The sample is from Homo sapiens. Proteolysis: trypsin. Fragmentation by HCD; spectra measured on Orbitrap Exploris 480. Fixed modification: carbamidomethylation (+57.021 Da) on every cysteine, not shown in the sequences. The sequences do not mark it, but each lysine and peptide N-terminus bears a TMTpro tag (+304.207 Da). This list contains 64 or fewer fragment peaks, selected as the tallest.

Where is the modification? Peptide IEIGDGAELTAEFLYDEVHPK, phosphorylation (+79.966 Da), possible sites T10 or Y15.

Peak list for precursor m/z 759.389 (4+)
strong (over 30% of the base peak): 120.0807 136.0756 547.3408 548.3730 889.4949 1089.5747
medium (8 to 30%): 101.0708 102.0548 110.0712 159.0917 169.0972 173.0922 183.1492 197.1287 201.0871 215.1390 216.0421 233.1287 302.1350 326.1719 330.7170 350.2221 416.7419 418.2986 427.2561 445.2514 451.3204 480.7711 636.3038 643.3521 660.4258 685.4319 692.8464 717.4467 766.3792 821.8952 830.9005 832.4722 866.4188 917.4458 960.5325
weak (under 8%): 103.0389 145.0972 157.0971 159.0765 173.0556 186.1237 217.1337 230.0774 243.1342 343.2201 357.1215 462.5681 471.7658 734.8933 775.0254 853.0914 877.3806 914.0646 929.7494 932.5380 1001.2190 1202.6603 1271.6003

Result: site Y15, IEIGDGAELTAEFLY[Phospho]DEVHPK. Fits Y15, not T10: y7^2 at 636.3038, y9^2 at 766.3792 and y11^2 at 866.4188.

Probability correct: 99%
Peak labels: {"imm E": 102.0548, "imm H": 110.0712, "imm F": 120.0807, "imm Y": 136.0756, "int(TA-CO)": 145.0972, "int(GD)": 173.0556, "int(TA)": 173.0922, "int(LT-H2O)": 197.1287, "int(AE)": 201.0871, "int(LT)": 215.1390, "imm Y(ph)": 216.0421, "int(GDG)": 230.0774, "int(EI)": 243.1342, "int(TAE)": 302.1350, "y3^2": 343.2201, "int(LY[Phospho])": 357.1215, "b1": 418.2986, "y1": 451.3204, "b2": 547.3408, "y2": 548.3730, "y7^2": 636.3038, "b3": 660.4258, "y3": 685.4319, "y8^2": 692.8464, "b4": 717.4467, "precursor-H3PO4^4": 734.8933, "y9^2": 766.3792, "y10-H2O^2": 821.8952, "y10^2": 830.9005, "b5": 832.4722, "y11^2": 866.4188, "b6": 889.4949, "a7": 932.5380, "b7": 960.5325, "b8": 1089.5747, "b9": 1202.6603, "y7": 1271.6003}